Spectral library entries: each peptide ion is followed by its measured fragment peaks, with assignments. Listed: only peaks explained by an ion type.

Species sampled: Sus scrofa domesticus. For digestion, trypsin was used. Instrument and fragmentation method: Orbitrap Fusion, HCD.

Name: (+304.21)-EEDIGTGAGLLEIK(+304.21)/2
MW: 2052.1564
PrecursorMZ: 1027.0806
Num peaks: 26
243.134 5 LE internal
305.209 19 whole tag
406.254 5 a1
434.250 45 b1
451.313 61 y1
535.299 6 a2
563.293 21 b2
564.396 22 y2
678.320 100 b3
693.442 12 y3
791.406 31 b4
806.522 9 y4
848.426 17 b5
931.458 10 b6-18
949.474 12 b6
976.636 9 y6
1006.494 12 b7
1018.567 6 parent-17^2
1077.533 14 b8
1104.684 5 y8
1116.542 5 b9-18
1134.552 31 b9
1247.636 21 b10
1262.758 8 y10
1360.703 10 b11
1489.766 9 b12
Chance of being right: 0.99

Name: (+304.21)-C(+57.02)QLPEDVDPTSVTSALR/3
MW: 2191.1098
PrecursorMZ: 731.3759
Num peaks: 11
175.120 62 y1
288.204 47 y2
465.236 42 b1
547.315 26 y5
593.297 85 b2
678.386 24 a3
706.379 72 b3
834.467 31 y8
931.520 100 y9
1046.558 26 y10
1047.522 25 b6
Chance of being right: 0.99

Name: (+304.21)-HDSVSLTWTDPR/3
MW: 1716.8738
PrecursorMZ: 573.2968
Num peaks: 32
158.093 2 y1-17
159.092 12 immonium W
175.119 18 y1
203.067 2 DS internal
221.637 10 b1^2
254.162 3 y2-18
255.145 8 y2-17
260.140 3 TW-28 internal
272.172 100 y2
279.151 21 b2^2
288.134 3 TW internal
313.661 15 b3-18^2
322.667 24 b3^2
363.196 4 b4-18^2
372.202 3 b4^2
406.712 16 b5-18^2
414.272 3 a1
415.717 6 b5^2
442.268 8 b1
513.779 2 b7-18^2
557.294 7 b2
626.316 3 b3-18
644.326 5 b3
674.326 3 y5
715.400 2 a4
725.384 2 b4-18
743.395 3 b4
775.374 4 y6
812.416 5 b5-18
830.428 3 b5
975.491 3 y8
1026.544 2 b7-18
Chance of being right: 0.99